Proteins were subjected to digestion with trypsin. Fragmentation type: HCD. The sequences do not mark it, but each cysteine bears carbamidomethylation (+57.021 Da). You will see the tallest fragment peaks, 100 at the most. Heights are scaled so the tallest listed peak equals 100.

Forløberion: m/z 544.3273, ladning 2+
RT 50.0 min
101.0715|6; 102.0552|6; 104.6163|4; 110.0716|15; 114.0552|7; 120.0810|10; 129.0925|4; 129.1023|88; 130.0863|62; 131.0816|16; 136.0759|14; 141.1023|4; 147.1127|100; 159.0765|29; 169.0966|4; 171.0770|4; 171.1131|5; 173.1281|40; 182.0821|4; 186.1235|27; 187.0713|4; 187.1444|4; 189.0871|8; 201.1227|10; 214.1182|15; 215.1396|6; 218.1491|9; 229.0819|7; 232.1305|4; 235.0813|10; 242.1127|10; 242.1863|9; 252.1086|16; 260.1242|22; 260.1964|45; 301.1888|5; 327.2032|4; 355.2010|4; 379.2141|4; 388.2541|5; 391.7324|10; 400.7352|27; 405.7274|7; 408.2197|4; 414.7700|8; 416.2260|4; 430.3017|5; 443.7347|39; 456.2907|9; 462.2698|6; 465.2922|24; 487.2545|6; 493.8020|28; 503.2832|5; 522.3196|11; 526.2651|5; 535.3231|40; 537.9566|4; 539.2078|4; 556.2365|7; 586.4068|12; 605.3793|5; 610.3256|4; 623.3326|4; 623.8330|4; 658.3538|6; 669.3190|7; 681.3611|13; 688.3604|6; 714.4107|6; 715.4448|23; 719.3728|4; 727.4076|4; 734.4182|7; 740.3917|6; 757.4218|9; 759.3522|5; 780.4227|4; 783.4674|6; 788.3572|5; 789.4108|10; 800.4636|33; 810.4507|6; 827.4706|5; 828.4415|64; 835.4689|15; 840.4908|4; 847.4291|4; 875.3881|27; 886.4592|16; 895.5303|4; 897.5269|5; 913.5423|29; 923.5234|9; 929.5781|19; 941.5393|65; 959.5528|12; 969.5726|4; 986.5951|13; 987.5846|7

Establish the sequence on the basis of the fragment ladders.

Precursor m/z 544.3273 at 2+ works out to 1086.640 Da neutral mass.

Series: y; read from: C-terminus; start: water plus a proton (19.018):
y1 147.1127: +128.0949 = K
y2 260.1964: +113.0837 = L/I
y4 430.3017: +170.1053 = a gap that fits A + V, or G + L/I (order open)
y5 586.4068: +156.1051 = R
y6 715.4448: +129.0380 = E
y8 929.5781: +214.1333 = a gap that fits L/I + T (order open)
y9 986.5951: +57.0170 = G
Beyond the last y ion, up to the whole peptide (MH+): 101.05 = T

With a proton (1.007) as the starting point, the b ladder from the N-terminus reads:
b2 159.0765: +158.0692 = a gap that fits A + S, or G + T (order open)
b3 260.1242: +101.0477 = T
b 658.3538: +398.2296 = an unresolved gap
b 941.5393: +283.1855 = an unresolved gap
From the last b ion up to MH+ less water: 128.10 = K

From b 260.1242, y 715.4448 and the neutral mass: 113.09 = L/I

Result: TGTLER[170.1053]LK, incomplete where a mass is shown. Any L could be I.

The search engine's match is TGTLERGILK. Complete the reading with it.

- GI: calculated 170.106, observed 170.1053
Total: 1086.640 Da calculated, 1086.640 Da from the precursor.

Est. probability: 99%
Peak identities: 147.1127 (y1), 129.1023 (y1-H2O), 941.5393 (b9), 130.0863 (y1-NH3), 260.1964 (y2), 535.3231 (precursor-H2O^2), 159.0765 (b2), 913.5423 (a9), 493.8020 (y9^2), 465.2922 (y8^2), 715.4448 (y6), 260.1242 (b3), 929.5781 (y8), 131.0816 (a2), 986.5951 (y9), 586.4068 (y5), 242.1127 (b3-H2O), 242.1863 (y2-H2O), 456.2907 (y8-H2O^2), 923.5234 (b9-H2O), 414.7700 (y7^2), 405.7274 (b8-H2O^2), 658.3538 (b6), 810.4507 (b8-H2O), 462.2698 (b9-H2O^2), 102.0552 (imm E), 215.1396 (TL internal), 430.3017 (y4), 171.1131 (GI internal), 969.5726 (y9-NH3), 232.1305 (a3), 355.2010 (b4-H2O), 187.1444 (TL-CO internal)